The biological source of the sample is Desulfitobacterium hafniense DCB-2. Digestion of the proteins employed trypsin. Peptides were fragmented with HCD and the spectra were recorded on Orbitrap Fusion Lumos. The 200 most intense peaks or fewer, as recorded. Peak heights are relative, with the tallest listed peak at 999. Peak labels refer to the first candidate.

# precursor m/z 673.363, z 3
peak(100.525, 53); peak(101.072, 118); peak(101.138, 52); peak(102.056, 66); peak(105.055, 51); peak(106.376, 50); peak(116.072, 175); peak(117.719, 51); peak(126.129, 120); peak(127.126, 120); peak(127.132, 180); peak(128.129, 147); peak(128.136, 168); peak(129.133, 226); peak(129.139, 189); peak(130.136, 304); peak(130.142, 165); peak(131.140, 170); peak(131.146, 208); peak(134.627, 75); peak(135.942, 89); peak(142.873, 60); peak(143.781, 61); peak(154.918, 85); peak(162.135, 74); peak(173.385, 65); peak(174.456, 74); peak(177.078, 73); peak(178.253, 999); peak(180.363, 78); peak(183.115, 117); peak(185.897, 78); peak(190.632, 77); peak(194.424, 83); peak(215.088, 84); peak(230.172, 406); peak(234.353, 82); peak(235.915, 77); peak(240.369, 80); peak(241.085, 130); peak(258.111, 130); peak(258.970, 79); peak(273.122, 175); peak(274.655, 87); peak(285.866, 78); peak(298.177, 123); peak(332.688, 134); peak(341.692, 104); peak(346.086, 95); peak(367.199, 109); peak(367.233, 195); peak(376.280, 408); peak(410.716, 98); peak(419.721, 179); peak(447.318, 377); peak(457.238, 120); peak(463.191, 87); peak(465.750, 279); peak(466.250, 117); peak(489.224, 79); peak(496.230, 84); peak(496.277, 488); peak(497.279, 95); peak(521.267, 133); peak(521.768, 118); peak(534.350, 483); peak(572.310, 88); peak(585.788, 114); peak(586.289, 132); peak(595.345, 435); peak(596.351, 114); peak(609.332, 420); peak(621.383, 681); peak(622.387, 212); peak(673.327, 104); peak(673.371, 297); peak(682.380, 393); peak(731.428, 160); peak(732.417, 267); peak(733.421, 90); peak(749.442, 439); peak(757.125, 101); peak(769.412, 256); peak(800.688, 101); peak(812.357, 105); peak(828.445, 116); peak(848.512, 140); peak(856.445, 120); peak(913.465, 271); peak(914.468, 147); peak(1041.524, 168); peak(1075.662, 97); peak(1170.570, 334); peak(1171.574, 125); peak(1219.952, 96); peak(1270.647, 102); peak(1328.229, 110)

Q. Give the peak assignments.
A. 376.28 [y_1 +K[TMT6plex]]; 447.32 [y_2 +A]; 534.35 [y_3 +S]; 621.38 [y_4 +S]; 749.44 [y_5 +Q]; 848.51 [y_6 +V]; 367.23 [b_1 +[TMT6plex]-H]; 496.28 [b_2 +E]; 595.35 [b_3 +V]; 298.18 [b_3++]; 682.38 [b_4 +S]; 341.69 [b_4++]; 769.41 [b_5 +S]; 856.45 [b_6 +S]; 913.47 [b_7 +G]; 457.24 [b_7++]; 1041.52 [b_8 +Q]; 521.27 [b_8++]; 1170.57 [b_9 +E]; 585.79 [b_9++]; 731.43 [y_5-H2O]; 732.42 [y_5-NH3]; 332.69 [b_4-H2O++]; 419.72 [b_6-H2O++]; 828.45 [a_6]; 258.11 [int. QE]; 273.12 [int. SGQ]; 101.07 [imm. Q]; 102.06 [imm. E]; 230.17 [intact tag]; 126.13 [reporter ion]; 127.13 [reporter ion]; 127.13 [reporter ion]; 128.13 [reporter ion]; 128.14 [reporter ion]; 129.13 [reporter ion]; 129.14 [reporter ion]; 130.14 [reporter ion]; 130.14 [reporter ion]; 131.14 [reporter ion]; 131.15 [reporter ion]; 497.28 [b_2 iso1]; 521.77 [b_8++ iso1]; 586.29 [b_9++ iso1]; 596.35 [b_3 iso1]; 622.39 [y_4 iso1]; 733.42 [y_5-NH3 iso1]; 914.47 [b_7 iso1]; 1171.57 [b_9 iso1]

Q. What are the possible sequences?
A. [TMT6plex]-HEVSSSGQEVQSSAK[TMT6plex]
Estimated confidence: very high, 99%
Other possibilities: nothing close